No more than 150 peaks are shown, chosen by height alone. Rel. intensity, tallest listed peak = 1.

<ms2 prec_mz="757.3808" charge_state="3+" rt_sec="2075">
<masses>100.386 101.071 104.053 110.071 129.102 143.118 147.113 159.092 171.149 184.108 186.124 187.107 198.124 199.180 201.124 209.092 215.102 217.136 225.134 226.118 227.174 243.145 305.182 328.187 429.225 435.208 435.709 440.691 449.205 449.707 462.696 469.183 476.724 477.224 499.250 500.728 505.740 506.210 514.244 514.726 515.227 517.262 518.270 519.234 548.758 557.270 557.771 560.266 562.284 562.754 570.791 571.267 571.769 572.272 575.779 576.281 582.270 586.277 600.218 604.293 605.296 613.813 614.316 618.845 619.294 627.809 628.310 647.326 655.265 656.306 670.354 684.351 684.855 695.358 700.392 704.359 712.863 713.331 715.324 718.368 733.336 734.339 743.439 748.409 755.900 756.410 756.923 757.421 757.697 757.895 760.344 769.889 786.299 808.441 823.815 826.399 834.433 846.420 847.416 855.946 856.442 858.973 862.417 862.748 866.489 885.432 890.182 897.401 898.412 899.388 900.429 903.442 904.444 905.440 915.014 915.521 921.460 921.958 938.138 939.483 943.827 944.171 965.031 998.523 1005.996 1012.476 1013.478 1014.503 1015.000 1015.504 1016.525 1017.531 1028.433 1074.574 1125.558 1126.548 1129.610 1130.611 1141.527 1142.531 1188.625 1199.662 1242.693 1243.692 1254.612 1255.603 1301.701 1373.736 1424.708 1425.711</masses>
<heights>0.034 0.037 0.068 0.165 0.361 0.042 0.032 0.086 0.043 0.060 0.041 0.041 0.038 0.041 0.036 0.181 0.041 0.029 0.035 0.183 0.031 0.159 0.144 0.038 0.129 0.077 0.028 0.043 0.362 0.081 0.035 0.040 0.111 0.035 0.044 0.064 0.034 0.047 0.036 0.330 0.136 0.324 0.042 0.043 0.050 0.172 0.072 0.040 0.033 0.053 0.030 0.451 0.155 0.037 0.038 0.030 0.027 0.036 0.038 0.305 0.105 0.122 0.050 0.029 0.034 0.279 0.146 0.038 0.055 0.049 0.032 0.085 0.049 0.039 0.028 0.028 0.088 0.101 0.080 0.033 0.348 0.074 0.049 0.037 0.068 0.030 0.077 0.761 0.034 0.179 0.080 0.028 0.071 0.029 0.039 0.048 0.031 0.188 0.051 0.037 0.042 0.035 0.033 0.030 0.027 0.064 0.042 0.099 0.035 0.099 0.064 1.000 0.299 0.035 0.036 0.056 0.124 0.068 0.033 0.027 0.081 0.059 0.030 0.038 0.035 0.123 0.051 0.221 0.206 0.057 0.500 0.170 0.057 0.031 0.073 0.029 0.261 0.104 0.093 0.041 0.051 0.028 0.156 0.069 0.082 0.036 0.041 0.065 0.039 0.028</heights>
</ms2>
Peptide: NKWMAEHMLLLGIESPDGTK
Est. probability: 99%
PTMs: none; Monoisotopic mass: 2269.1235 Da; Mass error: -1.3 ppm; Species: Akkermansia muciniphila; Order not shown by the fragments: N1-K2, A5-E6, P16-D17, G18-T19
Marked peaks: 903.442 is y9, 1016.525 is y10, 571.267 is b9^2, 449.205 is b7^2, 129.102 is y1-18, 733.336 is y7, 514.726 is b8^2, 517.262 is y5, 604.293 is y6, 904.444 is y9 M+1, 627.809 is b10^2, 1129.610 is y11, 1014.503 is y18^2, 1015.000 is y18^2 M+1, 846.420 is y8, 226.118 is b2-17, 1017.531 is y10 M+1, 110.071 is Imm-H, 243.145 is b2, 1242.693 is y12, 571.769 is b9^2 M+1, 628.310 is b10^2 M+1, 305.182 is y3, 515.227 is b8^2 M+1, 429.225 is b3, 921.460 is y17^2, 605.296 is y6 M+1, 1130.611 is y11 M+1, 897.401 is b7, 1141.527 is b9, 712.863 is b12^2, 159.092 is Imm-W, 684.351 is b11^2, 1254.612 is b10, 449.707 is b7^2 M+1, 760.344 is b6, 715.324 is y7-18, 734.339 is y7 M+1, 1243.692 is y12 M+1, 921.958 is y17^2 M+1, 104.053 is Imm-M, 1373.736 is y13, 885.432 is y9-18, 1015.504 is y18^2 M+2, 562.754 is b9-17^2, 847.416 is y8 M+1, 684.855 is b11^2 M+1, 506.210 is b8-17^2, 499.250 is y5-18, 440.691 is b7-17^2, 856.442 is y16^2 M+1, 199.180 is internal-LL-28, 1142.531 is b9 M+1, 560.266 is b4, 469.183 is internal-MAEH, 1424.708 is b12, 998.523 is y10-18, 855.946 is y16^2, 572.272 is b9^2 M+2, 586.277 is y6-18, 905.440 is y9 M+2, 225.134 is b2-18, 898.412 is b7 M+1, 619.294 is b10-17^2, 147.113 is y1, 227.174 is internal-LL, 1425.711 is b12 M+1

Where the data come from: Sample species: Akkermansia muciniphila ATCC BAA-835. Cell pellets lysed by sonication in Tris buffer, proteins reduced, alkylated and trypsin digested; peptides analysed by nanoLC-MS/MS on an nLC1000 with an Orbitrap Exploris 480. Experimental condition: strain: MucT (ATCC BAA-835); material: cells; medium: basal medium; treatment: vehicle control; time: 12 h. Enzyme: trypsin. These are HCD spectra acquired on Orbitrap Exploris 480.